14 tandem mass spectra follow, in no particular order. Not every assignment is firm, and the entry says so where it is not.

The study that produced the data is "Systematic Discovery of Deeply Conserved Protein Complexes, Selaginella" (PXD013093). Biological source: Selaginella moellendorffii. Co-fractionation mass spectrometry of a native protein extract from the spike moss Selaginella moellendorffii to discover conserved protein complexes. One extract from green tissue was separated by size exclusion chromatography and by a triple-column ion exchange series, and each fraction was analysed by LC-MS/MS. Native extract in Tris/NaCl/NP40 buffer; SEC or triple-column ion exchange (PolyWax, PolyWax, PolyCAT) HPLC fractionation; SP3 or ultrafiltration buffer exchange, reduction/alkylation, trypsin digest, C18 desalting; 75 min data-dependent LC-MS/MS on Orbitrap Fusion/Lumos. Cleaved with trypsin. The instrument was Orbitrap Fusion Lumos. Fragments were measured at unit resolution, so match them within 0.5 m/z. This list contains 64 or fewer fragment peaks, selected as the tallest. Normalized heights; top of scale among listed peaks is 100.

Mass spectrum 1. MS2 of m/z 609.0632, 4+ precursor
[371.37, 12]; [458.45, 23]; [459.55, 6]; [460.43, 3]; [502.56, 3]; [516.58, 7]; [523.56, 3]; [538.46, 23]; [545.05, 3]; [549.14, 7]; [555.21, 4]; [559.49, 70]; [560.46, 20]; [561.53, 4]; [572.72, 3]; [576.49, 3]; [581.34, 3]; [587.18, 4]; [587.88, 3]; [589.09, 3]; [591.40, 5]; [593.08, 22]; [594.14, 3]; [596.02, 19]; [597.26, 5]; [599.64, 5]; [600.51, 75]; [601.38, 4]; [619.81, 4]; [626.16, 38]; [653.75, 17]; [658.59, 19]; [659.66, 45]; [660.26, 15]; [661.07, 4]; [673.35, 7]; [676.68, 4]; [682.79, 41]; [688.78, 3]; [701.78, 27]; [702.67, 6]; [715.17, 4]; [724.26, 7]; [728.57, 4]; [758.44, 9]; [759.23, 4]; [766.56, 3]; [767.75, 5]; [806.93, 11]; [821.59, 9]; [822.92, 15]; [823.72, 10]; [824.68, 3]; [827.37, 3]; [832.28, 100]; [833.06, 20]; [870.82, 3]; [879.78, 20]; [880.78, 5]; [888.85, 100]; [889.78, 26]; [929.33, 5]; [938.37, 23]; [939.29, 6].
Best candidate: EIKDLYDHGFDISELVTSPVR - fairly high
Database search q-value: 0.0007 | Order not shown by the fragments: E1-E14, S18-R21
Peak identities: 371.37 y3 or b3, 458.45 y4, 459.55 y4 13C, 559.49 y5, 560.46 y5 13C, 593.08 b15^3, 658.59 y6 or b11-18^2, 659.66 b17^3, 832.28 b14^2, 879.78 b15-18^2, 888.85 b15^2, 938.37 b16^2

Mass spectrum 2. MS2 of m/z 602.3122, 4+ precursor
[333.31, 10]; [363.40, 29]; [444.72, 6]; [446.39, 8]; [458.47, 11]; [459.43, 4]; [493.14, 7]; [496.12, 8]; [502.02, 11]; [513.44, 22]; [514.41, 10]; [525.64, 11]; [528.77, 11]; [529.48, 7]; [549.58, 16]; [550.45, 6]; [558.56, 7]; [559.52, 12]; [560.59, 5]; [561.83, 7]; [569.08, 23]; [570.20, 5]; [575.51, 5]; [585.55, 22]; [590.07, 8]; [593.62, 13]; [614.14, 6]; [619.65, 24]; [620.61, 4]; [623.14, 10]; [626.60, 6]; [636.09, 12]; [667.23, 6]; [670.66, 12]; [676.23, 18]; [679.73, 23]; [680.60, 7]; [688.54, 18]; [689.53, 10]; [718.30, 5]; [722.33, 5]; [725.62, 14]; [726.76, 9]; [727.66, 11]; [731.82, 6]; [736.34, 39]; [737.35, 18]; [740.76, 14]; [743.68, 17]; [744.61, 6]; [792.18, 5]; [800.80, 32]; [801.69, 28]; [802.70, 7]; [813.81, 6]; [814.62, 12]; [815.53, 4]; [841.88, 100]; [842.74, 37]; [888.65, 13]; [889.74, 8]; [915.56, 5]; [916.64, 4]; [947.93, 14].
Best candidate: RGDGGELELELTSKPVPDPSPGR - high
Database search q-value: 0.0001 | Order not shown by the fragments: R1-E8, P17-D18, P19-R23
Peak identities: 363.40 y7^2, 513.44 y5, 525.64 y10^2, 569.08 y11^2, 585.55 b11^2, 619.65 y12^2, 636.09 b12^2, 670.66 b13-18^2, 676.23 y13^2, 679.73 b13^2, 725.62 y7, 740.76 y14^2, 743.68 b14^2, 792.18 b15^2, 814.62 b8, 815.53 b8 13C, 841.88 b16^2, 947.93 b18^2

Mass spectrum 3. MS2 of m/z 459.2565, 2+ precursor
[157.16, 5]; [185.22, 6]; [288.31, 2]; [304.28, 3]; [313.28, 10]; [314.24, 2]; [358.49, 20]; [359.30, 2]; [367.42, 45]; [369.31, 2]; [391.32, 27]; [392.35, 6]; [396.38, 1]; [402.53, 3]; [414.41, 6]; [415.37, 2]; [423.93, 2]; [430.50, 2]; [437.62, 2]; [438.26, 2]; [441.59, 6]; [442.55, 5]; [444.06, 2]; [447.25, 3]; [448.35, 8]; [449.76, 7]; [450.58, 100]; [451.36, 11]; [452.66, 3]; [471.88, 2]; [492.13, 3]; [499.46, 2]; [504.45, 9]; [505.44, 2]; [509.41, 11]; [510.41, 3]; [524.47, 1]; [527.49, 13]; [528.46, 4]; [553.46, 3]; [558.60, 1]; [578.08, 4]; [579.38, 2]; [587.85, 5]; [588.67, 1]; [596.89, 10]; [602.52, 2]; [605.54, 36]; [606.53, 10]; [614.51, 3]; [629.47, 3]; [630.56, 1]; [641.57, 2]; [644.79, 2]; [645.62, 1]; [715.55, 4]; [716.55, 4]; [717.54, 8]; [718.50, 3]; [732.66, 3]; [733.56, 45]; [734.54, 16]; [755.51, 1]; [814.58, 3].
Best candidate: AIQTLSER - high
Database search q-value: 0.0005 | Order not shown by the fragments: E7-R8
Peak identities: 185.22 b2, 304.28 y2, 313.28 b3, 358.49 y6-18^2, 367.42 y6^2, 391.32 y3, 392.35 y3 13C, 414.41 b4, 415.37 b4 13C, 423.93 y7^2, 450.58 p-18^2, 504.45 y4, 505.44 y4 13C, 509.41 b5-18, 527.49 b5, 528.46 b5 13C, 605.54 y5, 606.53 y5 13C, 614.51 b6, 716.55 y6-17, 733.56 y6, 734.54 y6 13C

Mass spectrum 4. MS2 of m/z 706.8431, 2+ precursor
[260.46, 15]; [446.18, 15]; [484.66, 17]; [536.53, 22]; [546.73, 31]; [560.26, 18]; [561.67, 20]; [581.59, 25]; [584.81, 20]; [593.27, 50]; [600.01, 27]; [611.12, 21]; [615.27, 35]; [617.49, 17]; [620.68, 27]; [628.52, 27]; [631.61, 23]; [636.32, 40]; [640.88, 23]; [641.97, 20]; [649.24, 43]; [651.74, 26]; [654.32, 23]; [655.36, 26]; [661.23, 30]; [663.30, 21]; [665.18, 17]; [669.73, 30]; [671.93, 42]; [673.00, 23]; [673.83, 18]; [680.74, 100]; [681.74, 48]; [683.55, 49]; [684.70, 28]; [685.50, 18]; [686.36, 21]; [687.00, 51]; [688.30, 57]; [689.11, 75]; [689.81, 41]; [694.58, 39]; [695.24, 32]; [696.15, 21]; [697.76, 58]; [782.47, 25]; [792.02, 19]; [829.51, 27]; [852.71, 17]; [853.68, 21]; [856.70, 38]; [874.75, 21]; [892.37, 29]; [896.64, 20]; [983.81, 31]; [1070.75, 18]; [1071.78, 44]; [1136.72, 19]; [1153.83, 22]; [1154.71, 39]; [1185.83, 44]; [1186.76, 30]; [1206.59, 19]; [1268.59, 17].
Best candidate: VQDSSGHAANGELK - high
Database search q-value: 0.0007 | Order not shown by the fragments: V1-Q2, G6-A8, G11-K14
Peak identities: 446.18 y4, 560.26 y5, 593.27 y12^2, 697.76 p-18^2, 782.47 b8, 896.64 y9, 1070.75 y11, 1185.83 y12, 1186.76 y12 13C

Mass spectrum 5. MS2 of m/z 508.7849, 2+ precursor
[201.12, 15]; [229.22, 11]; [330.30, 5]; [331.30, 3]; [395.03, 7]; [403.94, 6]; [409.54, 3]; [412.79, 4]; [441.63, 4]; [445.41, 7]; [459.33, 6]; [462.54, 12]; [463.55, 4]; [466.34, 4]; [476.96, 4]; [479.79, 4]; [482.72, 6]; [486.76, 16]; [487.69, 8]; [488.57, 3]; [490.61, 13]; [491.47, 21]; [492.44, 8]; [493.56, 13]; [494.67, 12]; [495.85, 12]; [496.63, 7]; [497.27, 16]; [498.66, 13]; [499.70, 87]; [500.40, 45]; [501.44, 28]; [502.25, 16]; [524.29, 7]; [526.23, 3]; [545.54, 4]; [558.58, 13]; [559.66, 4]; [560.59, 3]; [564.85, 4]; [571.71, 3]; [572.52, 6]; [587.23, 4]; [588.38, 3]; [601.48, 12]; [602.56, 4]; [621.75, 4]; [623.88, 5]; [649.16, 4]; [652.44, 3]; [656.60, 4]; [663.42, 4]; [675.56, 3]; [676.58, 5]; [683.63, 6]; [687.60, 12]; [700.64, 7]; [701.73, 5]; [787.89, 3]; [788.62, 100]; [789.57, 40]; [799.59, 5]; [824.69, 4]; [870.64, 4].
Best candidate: DITELNLAK - high
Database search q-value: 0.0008 | Order not shown by the fragments: D1-I2, N6-L7
Peak identities: 229.22 b2, 330.30 b3, 445.41 y4, 459.33 b4, 499.70 p-18^2, 558.58 y5, 559.66 y5 13C, 572.52 b5, 687.60 y6, 788.62 y7, 789.57 y7 13C, 799.59 b7, 870.64 b8

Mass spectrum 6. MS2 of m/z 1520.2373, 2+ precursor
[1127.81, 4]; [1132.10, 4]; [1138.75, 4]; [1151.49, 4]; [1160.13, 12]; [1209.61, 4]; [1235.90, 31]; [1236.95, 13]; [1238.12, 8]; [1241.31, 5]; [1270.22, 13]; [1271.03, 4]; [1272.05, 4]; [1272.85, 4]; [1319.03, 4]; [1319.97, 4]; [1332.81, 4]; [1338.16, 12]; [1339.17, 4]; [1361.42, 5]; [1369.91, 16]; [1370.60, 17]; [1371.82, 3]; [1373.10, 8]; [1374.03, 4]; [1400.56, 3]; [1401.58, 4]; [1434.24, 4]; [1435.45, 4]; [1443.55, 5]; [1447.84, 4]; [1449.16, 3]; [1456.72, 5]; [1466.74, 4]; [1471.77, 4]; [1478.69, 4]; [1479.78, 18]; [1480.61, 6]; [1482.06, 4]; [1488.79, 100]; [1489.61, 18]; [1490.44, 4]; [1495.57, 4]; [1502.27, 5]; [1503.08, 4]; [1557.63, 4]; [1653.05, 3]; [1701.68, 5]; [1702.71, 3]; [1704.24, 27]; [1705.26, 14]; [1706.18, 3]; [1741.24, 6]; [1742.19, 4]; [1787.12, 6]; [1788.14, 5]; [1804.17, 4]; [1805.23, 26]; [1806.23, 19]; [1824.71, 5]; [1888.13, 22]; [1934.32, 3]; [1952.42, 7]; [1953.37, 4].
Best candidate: WDTVGYGPVLM(+15.99)TPSFHPGQYASVVTWK - fairly high
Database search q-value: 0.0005 | Order not shown by the fragments: W1-D2, T3-L10, M11-T12, P13-F15, H16-K27
Peak identities: 1235.90 y11 or b11, 1319.03 b12-18, 1369.91 y25^2, 1373.10 y12, 1374.03 y12 13C, 1704.24 y15, 1705.26 y15 13C, 1805.23 y16 or b16, 1934.32 y17-18, 1952.42 y17, 1953.37 y17 13C

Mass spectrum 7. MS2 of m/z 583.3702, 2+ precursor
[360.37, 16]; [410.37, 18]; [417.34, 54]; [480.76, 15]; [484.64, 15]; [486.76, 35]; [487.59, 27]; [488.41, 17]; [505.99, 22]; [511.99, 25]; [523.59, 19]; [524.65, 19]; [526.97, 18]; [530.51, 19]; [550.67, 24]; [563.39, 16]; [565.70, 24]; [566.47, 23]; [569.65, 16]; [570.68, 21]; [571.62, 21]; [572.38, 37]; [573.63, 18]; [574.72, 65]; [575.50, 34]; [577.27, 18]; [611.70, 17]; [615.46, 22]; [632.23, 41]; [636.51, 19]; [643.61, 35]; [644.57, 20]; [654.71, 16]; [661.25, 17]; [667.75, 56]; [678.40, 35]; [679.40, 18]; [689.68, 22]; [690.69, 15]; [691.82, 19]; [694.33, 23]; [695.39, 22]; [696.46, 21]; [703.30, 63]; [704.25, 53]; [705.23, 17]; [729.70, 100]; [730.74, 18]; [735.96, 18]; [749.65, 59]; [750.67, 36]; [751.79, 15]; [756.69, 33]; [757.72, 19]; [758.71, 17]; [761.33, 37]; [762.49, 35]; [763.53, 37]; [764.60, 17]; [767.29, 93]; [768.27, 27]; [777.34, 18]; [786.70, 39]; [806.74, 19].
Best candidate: GGPVVLLLGAAAK - fairly high
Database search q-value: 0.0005 | Order not shown by the fragments: G1-V5, A10-K13
Peak identities: 360.37 y4, 410.37 b5, 417.34 y5, 523.59 b6, 530.51 y6, 574.72 p-18^2, 636.51 b7, 643.61 y7, 644.57 y7 13C, 749.65 b8, 750.67 b8 13C, 756.69 y8, 757.72 y8 13C, 806.74 b9

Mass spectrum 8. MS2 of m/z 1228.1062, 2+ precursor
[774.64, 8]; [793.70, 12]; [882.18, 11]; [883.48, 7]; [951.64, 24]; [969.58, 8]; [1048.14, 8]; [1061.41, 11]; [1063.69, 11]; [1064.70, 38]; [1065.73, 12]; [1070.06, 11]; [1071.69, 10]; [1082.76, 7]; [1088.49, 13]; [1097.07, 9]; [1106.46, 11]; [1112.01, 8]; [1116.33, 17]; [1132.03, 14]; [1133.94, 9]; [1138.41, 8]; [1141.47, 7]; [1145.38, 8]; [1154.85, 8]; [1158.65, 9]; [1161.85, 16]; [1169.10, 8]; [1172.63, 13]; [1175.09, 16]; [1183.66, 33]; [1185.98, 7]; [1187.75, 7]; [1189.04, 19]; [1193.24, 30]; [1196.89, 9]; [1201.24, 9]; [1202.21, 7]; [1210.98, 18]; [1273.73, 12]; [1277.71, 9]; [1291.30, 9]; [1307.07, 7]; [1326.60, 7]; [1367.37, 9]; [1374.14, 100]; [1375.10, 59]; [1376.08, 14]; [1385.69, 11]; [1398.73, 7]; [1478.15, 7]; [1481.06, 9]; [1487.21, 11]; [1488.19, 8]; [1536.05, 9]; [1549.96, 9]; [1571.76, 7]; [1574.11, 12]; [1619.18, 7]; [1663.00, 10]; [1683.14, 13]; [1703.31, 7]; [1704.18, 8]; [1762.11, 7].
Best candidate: (+42.01)-M(+15.99)EEASFESLPAEAVLSIFADLK - fairly high
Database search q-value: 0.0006 | Order not shown by the fragments: E2-F6, P10-V14, S16-K22
Peak identities: 793.70 y7, 951.64 b8-18, 969.58 b8, 1064.70 b9-18, 1065.73 b9-18 13C, 1082.76 b9, 1133.94 y21^2, 1161.85 b10-18, 1187.75 y11-18, 1374.14 y13, 1375.10 y13 13C, 1487.21 y14, 1488.19 y14 13C, 1549.96 b14, 1574.11 y15, 1663.00 b15, 1703.31 y16, 1704.18 y16 13C

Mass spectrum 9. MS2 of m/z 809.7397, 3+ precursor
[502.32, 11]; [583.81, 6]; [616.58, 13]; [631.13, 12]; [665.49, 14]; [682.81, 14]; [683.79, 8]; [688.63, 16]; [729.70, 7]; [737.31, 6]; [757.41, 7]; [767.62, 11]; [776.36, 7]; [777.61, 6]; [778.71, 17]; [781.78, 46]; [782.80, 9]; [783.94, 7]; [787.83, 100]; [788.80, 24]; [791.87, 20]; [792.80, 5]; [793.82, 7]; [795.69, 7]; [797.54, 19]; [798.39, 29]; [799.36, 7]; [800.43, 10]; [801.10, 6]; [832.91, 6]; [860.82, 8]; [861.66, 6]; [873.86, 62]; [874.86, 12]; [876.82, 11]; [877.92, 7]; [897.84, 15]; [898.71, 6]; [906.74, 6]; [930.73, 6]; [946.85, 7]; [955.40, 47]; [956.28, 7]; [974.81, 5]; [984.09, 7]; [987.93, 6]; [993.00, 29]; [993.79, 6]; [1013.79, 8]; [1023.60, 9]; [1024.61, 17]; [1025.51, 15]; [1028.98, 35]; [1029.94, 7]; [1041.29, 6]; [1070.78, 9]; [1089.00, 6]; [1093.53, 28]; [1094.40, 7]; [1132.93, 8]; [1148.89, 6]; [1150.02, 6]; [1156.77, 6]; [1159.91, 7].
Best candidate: QNEFYIAGESFAGHFIPTLASK - high
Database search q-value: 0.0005 | Order not shown by the fragments: Q1-N2, F4-Y5, I6-A7, G8-E9, S10-A12, G13-H14, F15-I16, P17-K22
Peak identities: 616.58 y6, 688.63 y13^2, 776.36 b14^2, 781.78 y15^2, 873.86 y17^2, 955.40 y18^2 or b17^2, 1028.98 y19^2, 1070.78 y10, 1093.53 y20^2

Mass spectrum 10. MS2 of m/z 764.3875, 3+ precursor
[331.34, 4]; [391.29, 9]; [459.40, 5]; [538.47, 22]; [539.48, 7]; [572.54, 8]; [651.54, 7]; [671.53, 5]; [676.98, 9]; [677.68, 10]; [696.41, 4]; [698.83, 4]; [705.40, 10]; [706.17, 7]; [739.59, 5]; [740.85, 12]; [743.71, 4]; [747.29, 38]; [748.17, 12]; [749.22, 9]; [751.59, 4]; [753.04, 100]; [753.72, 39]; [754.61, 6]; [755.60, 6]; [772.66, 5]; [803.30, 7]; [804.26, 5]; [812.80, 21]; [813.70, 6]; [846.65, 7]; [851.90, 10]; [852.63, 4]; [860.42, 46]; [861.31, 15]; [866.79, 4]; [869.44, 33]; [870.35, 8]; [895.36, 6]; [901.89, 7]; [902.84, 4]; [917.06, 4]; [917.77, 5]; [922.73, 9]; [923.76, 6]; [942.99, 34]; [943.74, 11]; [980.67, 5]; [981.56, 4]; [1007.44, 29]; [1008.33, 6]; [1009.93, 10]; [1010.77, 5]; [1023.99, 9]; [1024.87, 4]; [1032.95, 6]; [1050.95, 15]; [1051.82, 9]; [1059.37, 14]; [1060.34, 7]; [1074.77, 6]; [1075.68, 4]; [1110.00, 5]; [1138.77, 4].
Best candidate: NLENFEVDITNTESLLQGVR - fairly high
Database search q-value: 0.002 | Order not shown by the fragments: N1-E6, V7-L15
Peak identities: 331.34 y3, 459.40 y4, 572.54 y5, 747.29 b6, 748.17 b6 13C, 860.42 b15^2, 917.06 b16^2, 1009.93 b18^2, 1023.99 y18-17^2 or y18-18^2, 1059.37 b19^2

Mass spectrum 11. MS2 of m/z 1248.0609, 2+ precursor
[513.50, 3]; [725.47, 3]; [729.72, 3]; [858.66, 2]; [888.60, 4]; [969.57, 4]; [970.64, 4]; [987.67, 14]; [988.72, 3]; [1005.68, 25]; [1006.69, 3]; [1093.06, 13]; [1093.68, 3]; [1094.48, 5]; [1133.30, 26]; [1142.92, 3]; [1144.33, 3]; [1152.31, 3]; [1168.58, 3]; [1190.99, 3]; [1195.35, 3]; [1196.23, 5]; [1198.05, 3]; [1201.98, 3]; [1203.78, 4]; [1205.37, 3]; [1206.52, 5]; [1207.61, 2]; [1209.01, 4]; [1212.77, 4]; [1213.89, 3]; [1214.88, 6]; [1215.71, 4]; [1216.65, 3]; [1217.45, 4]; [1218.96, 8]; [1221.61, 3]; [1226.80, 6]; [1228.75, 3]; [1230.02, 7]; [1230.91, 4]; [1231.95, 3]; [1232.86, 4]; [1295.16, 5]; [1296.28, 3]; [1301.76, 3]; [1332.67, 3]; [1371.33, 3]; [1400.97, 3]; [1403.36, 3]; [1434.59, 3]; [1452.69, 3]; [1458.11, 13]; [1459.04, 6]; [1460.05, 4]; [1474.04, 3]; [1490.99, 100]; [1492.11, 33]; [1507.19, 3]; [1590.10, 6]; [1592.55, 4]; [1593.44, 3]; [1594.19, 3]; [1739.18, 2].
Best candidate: ETPQDGDYVPPEAIEEEATNYK - low
Peak identities: 888.60 b8-18, 987.67 b9-18, 1005.68 b9, 1006.69 b9 13C, 1133.30 y20^2, 1490.99 y13, 1492.11 y13 13C, 1590.10 y14

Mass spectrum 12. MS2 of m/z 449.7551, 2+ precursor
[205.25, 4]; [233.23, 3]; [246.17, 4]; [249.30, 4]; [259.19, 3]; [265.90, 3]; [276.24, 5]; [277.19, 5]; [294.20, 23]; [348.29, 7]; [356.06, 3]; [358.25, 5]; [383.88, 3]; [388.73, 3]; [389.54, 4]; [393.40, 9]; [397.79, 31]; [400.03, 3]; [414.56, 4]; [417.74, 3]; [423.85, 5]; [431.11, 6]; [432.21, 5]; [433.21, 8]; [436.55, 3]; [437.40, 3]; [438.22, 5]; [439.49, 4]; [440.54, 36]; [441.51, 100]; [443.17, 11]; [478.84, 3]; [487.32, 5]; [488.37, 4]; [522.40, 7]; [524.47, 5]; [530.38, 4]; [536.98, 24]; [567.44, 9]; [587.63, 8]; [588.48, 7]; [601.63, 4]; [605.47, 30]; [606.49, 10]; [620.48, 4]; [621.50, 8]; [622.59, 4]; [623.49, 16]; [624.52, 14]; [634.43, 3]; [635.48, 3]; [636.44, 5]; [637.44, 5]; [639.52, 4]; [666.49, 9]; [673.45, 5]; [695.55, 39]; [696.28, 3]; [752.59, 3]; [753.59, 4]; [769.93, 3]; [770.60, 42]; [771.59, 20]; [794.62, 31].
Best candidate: KFVTEFK - high
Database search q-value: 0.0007 | Order not shown by the fragments: T4-E5, F6-K7
Peak identities: 259.19 b2-17, 294.20 y2, 358.25 b3-17, 440.54 p-18^2, 524.47 y4, 587.63 b5-18, 605.47 b5, 606.49 b5 13C, 623.49 y5, 770.60 y6, 771.59 y6 13C

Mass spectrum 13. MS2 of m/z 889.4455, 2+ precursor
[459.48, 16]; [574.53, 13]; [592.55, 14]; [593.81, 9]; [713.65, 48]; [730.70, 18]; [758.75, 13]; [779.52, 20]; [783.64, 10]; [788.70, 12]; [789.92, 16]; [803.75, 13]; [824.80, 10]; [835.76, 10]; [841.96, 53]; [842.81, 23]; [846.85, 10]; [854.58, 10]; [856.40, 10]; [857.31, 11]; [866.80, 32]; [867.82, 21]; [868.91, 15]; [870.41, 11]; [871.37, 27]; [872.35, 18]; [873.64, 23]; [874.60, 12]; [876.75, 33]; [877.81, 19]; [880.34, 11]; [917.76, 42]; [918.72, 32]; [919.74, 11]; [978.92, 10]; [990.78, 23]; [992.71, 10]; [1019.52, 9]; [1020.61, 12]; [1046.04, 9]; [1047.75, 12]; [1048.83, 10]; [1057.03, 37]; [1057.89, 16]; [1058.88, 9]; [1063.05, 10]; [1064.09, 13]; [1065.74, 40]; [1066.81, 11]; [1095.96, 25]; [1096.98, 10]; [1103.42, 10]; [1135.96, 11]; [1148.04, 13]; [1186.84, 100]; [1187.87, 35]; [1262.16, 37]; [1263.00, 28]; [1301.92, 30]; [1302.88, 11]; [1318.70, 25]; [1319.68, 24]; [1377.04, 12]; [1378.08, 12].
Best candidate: DFTLDPVNYPAEQLR - fairly high
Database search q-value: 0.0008 | Order not shown by the fragments: D1-F2, T3-L4, P6-V7, P10-R15
Peak identities: 459.48 b4-18, 574.53 b5-18, 592.55 b5, 713.65 y6, 758.75 y13^2, 788.70 b7, 876.75 y7, 877.81 y7 13C, 990.78 y8, 1047.75 b9-18, 1048.83 b9-18 13C, 1065.74 b9, 1066.81 b9 13C, 1186.84 y10, 1187.87 y10 13C, 1301.92 y11, 1302.88 y11 13C

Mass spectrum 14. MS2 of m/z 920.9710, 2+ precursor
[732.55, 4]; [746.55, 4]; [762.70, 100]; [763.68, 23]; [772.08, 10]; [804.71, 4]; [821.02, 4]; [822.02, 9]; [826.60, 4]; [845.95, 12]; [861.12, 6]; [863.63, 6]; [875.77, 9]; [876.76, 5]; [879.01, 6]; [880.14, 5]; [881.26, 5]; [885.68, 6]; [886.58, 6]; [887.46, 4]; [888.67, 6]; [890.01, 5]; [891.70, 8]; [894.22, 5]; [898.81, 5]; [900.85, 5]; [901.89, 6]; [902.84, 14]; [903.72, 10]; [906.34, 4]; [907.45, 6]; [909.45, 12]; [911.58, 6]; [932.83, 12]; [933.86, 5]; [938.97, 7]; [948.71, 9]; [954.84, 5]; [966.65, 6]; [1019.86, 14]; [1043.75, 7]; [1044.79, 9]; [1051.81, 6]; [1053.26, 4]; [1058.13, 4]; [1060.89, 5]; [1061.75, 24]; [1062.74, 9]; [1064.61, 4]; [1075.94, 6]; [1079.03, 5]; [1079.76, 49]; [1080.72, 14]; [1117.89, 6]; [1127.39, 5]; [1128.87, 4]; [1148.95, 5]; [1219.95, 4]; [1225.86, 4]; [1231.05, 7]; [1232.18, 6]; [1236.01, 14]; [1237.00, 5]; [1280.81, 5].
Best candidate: AEEYLSESGIPYTIIR - high
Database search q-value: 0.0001 | Order not shown by the fragments: A1-L5, P11-R16
Peak identities: 762.70 y6, 763.68 y6 13C, 875.77 y7, 876.76 y7 13C, 932.83 y8, 933.86 y8 13C, 948.71 b9-18, 966.65 b9, 1019.86 y9, 1061.75 b10-18, 1062.74 b10-18 13C, 1079.76 b10, 1080.72 b10 13C, 1148.95 y10, 1236.01 y11, 1237.00 y11 13C